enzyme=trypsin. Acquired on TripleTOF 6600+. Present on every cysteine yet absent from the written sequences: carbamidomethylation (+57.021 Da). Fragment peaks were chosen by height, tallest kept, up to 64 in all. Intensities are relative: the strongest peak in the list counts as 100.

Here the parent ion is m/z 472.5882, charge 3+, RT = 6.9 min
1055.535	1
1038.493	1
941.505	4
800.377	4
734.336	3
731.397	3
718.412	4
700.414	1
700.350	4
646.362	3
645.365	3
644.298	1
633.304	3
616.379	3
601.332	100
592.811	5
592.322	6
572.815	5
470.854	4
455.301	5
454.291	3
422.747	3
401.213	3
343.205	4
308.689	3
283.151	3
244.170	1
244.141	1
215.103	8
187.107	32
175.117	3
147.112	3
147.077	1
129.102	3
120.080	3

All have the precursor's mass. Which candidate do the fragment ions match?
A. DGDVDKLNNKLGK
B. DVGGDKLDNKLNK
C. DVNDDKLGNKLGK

B. Number of matched b and y ions: 1 for A, 9 for B and 6 for C.

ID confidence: 0.99
Ion assignments:
129.102	y1-H2O
147.112	y1
187.107	a2
215.103	b2
308.689	y5++
422.747	y7++
572.815	y10++
592.322	y11-H2O++
592.811	y11-NH3++
601.332	y11++
616.379	y5
731.397	y6
800.377	b8